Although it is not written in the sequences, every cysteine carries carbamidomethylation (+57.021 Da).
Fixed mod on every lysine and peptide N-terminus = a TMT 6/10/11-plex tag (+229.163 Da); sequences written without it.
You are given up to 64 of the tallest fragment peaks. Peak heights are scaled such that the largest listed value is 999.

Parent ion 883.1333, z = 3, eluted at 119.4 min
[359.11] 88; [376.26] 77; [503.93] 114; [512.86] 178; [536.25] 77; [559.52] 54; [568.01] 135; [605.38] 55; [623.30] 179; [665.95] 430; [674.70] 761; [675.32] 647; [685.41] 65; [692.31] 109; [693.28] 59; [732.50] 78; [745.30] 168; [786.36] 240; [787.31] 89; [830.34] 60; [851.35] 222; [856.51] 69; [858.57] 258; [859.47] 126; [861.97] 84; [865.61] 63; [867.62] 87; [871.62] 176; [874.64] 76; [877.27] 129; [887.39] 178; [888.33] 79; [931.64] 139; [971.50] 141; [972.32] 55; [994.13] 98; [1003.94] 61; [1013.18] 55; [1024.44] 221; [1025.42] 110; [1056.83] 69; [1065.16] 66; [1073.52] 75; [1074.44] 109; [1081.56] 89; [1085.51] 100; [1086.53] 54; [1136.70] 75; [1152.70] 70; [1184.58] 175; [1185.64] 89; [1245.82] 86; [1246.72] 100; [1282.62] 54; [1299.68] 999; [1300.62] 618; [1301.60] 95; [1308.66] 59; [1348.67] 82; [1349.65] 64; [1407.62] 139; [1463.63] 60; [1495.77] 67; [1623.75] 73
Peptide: GTVEEILNVDPVQHTYSCK (prob. 99%)
Modified residues: only the fixed ones
Formula: C110[13C]8H189N27[15N]2O37S
Monoisotopic mass: 2646.3729 Da
Intensity explained: 69%
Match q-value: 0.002
Organism: Homo sapiens
Specificity: one end was not made by the enzyme
Explained peaks: y1-NH3 at 359.11 | y1 at 376.26 | y6²⁺ at 512.86 | y2 at 536.25 | y12³⁺ at 559.52 | y3-H2O at 605.38 | y3 at 623.30 | y9-H2O²⁺ at 665.95 | y9²⁺ at 674.70 | y10²⁺ at 732.50 | b5 at 745.30 | y4 at 786.36 | y4 isotope at 787.31 | b6 at 858.57 | b6 isotope at 859.47 | precursor-H2O³⁺ at 877.27 | y5 at 887.39 | y5 isotope at 888.33 | b15²⁺ at 931.64 | b7 at 971.50 | b7 isotope at 972.32 | b16-H2O²⁺ at 1003.94 | b16²⁺ at 1013.18 | y6 at 1024.44 | y6 isotope at 1025.42 | b8 at 1085.51 | b8 isotope at 1086.53 | b18²⁺ at 1136.70 | y7 at 1152.70 | b9 at 1184.58 | b9 isotope at 1185.64 | b10-NH3 at 1282.62 | b10 at 1299.68 | b10 isotope at 1300.62 | y9 at 1348.67 | y9 isotope at 1349.65 | y10 at 1463.63 | b12 at 1495.77 | b13 at 1623.75

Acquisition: The sample was prepared from Homo sapiens. For digestion, trypsin was used. How were the spectra acquired? On Orbitrap Fusion, using CID. Fragment m/z values are accurate only to about 0.5.